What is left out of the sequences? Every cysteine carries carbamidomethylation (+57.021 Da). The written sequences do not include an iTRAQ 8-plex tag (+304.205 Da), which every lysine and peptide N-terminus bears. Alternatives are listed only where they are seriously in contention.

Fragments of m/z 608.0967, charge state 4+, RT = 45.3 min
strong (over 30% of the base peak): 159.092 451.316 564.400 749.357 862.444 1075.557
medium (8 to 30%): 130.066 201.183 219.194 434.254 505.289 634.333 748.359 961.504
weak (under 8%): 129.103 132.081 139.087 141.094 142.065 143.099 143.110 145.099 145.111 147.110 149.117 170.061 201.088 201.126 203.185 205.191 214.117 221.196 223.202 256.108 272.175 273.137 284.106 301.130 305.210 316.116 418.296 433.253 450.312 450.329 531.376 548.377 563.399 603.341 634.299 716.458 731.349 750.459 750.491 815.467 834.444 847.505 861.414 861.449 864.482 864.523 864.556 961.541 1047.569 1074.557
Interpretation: LLANIENIPENQLDPK (tentative)
Peak assignments: {"305.210": "intact tag", "418.296": "b1", "451.316": "y1", "531.376": "b2", "548.377": "y2", "716.458": "b4"}

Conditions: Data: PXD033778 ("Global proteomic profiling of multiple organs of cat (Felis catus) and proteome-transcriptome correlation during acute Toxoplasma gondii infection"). Material from Felis catus was analysed. Recorded for this sample: time: 7 days post-infection. The sample was digested using trypsin. The instrument in this experiment was TripleTOF 5600.